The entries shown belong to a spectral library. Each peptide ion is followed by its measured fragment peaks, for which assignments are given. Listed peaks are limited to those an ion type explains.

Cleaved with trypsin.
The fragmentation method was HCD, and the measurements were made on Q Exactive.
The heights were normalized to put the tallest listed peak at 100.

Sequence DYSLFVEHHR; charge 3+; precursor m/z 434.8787
(102.055 3%) = imm. E
(110.072 9%) = imm. H
(112.087 3%) = imm. R-NH3
(120.081 33%) = imm. F
(136.076 32%) = imm. Y
(158.092 2%) = y1-NH3
(173.129 35%) = internal SL-CO
(175.119 25%) = y1
(201.123 18%) = internal SL
(219.150 7%) = internal FV-CO
(225.121 4%) = y3(2+)
(229.118 3%) = internal VE
(233.163 5%) = internal LF-CO
(247.143 3%) = internal FV
(251.102 100%) = a2
(261.086 3%) = b2-H2O
(261.159 3%) = internal LF
(279.097 7%) = b2
(280.637 3%) = y4-H2O(2+)
(289.642 5%) = y4(2+)
(312.178 11%) = y2
(339.177 12%) = y5(2+)
(348.119 3%) = b3-H2O
(348.192 11%) = internal SLF
(412.712 37%) = y6(2+)
(449.236 17%) = y3
(460.247 2%) = y7-H2O(2+)
(469.253 11%) = y7(2+)
(503.763 3%) = y8-H2O(2+)
(512.770 30%) = y8(2+)
(560.267 3%) = y4-H2O
(578.279 25%) = y4
(677.347 24%) = y5
(824.414 24%) = y6
Conf.: 0.99